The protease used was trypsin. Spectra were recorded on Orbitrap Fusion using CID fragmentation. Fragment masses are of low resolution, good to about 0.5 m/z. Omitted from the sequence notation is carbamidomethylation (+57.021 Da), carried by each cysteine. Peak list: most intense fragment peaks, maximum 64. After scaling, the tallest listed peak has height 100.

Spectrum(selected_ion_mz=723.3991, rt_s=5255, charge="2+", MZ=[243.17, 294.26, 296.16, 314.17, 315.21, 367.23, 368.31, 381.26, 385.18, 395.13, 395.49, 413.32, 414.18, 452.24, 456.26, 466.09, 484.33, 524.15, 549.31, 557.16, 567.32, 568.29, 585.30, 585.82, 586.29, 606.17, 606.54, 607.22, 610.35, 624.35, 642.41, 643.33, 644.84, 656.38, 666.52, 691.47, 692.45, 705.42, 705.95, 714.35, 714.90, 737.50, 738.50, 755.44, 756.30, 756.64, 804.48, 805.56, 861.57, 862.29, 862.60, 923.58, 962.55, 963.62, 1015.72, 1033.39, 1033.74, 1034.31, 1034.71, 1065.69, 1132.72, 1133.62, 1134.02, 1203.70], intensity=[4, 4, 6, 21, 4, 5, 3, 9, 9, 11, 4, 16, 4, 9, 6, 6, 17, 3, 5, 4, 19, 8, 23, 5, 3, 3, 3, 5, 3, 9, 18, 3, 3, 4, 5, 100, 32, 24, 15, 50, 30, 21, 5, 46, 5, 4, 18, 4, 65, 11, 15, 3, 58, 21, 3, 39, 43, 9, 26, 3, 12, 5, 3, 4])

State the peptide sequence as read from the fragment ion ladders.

Precursor (2+) at m/z 723.3991: neutral mass 1444.784 Da.

y series from the C-terminal end, starting value H2O + H+ (19.018):
y2 294.26: +275.24 = possibly C(+57.02) + D, or F + K/Q, or K/Q + M(+15.99)
y3 381.26: +87.00 = S
y4 452.24: +70.98 = A
y? 691.47: +239.23 = an open gap
y? 804.48: +113.01 = L/I
y? 861.57: +57.09 = G
y? 962.55: +100.98 = T
y? 1033.74: +71.19 = A
y? 1132.72: +98.98 = V
y? 1203.70: +70.98 = A
Last y -> MH+ (whole peptide): 242.09 = possibly E + L/I, or K/Q + N

b ions, from the N-terminus, starting at a proton (1.007):
b2 243.17: +242.16 = possibly E + L/I, or K/Q + N
b3 314.17: +71.00 = A
b4 413.32: +99.15 = V
b5 484.33: +71.01 = A
b6 585.30: +100.97 = T
b7 642.41: +57.11 = G
b8 755.44: +113.03 = L/I
b10 923.58: +168.14 = possibly A + P
b12 1065.69: +142.11 = a gap consistent with A + A
Last b ion to whole peptide (MH+, less water): 362.09 = an open gap

Given the precursor mass, the b ion at 923.58 and the y ion at 452.24 break bonds that are 70.98 apart: A

Together the steps give {242.16}AVATGL{168.14}AAS{275.24}, with each open stretch written as its mass. L is written for L/I.

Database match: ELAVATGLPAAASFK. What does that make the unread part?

The gap of 242.16 is EL, calculated 242.127.
The gap of 168.14 is PA, calculated 168.090.
The gap of 275.24 is FK, calculated 275.163.
The whole peptide comes to 1444.793 Da, against 1444.784 measured.

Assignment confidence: 0.99
Explained peaks: 691.47 y7; 861.57 y9; 962.55 y10; 714.35 precursor-18^2; 755.44 b8; 1033.74 y11; 692.45 y7 isotope; 585.30 b6; 963.62 y10 isotope; 314.17 b3; 737.50 b8-18; 567.32 b6-18; 642.41 b7; 804.48 y8; 484.33 b5; 413.32 b4; 1132.72 y12; 381.26 y3; 452.24 y4; 624.35 b7-18; 568.29 b6-18 isotope; 296.16 b3-18; 456.26 a5; 756.30 b8 isotope; 1133.62 y12 isotope; 414.18 b4 isotope; 243.17 b2; 805.56 y8 isotope; 294.26 y2; 1203.70 y13; 1065.69 b12; 923.58 b10; 643.33 b7 isotope; 1015.72 y11-18